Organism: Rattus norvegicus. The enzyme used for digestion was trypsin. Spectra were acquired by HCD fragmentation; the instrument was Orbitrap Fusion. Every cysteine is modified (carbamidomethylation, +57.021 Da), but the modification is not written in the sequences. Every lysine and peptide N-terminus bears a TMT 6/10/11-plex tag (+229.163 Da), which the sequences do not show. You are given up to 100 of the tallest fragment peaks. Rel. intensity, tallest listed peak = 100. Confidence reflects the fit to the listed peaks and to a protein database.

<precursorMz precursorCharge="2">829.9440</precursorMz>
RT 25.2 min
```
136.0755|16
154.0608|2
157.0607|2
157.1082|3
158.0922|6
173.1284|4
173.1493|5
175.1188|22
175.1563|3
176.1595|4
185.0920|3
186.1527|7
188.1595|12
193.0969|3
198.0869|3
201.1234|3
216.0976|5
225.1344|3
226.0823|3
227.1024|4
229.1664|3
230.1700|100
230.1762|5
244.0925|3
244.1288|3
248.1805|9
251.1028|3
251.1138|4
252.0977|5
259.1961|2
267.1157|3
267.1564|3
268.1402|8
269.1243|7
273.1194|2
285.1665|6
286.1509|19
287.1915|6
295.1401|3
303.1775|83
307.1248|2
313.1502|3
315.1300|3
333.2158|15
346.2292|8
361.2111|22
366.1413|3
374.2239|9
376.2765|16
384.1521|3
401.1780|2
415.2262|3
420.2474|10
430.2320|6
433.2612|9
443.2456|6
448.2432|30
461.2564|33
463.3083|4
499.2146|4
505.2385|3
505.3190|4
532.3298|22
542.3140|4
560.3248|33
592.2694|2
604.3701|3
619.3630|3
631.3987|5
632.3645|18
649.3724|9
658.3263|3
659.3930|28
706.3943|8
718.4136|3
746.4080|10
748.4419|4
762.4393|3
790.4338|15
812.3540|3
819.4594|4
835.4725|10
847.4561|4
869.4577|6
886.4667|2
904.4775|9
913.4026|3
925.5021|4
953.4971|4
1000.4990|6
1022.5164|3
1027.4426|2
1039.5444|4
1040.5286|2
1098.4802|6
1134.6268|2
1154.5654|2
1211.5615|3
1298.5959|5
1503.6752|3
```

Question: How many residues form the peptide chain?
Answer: 11 residues long.

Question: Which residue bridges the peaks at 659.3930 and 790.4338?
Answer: The separation is 131.0408, consistent with methionine (M) at residue mass 131.0405.

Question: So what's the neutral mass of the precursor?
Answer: Take the m/z, subtract 1.00728, multiply what remains by 2, and you get 1657.873 Da.

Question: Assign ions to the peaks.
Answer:
- 376.2765: y1
- 505.3190: y2
- 619.3630: y3
- 706.3943: y4
- 869.4577: y5
- 1000.4990: y6
- 287.1915: b1
- 374.2239: b2
- 461.2564: b3
- 560.3248: b4
- 659.3930: b5
- 790.4338: b6
- 953.4971: b7
- 1040.5286: b8
- 1154.5654: b9
- 443.2456: b3-H2O
- 542.3140: b4-H2O
- 1022.5164: b8-H2O
- 259.1961: a1
- 346.2292: a2
- 433.2612: a3
- 532.3298: a4
- 631.3987: a5
- 762.4393: a6
- 925.5021: a7
- 136.0755: Imm-Y
- 230.1700: intact tag

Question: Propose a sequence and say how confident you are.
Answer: GSSVVMYSNEK
Probability correct: 0.99
Other possibilities: none
Likely interfering peptide: MSLANTGYSSDQR, charge 2, m/z 829.90; its peaks: y1 175.1188, y2 303.1775, b2 448.2432, y4 505.2385, y5 592.2694, b4 632.3645, b5 746.4080, y7 812.3540, b6 847.4561, b7 904.4775, y8 913.4026, y9 1027.4426, y10 1098.4802, y11 1211.5615, y12 1298.5959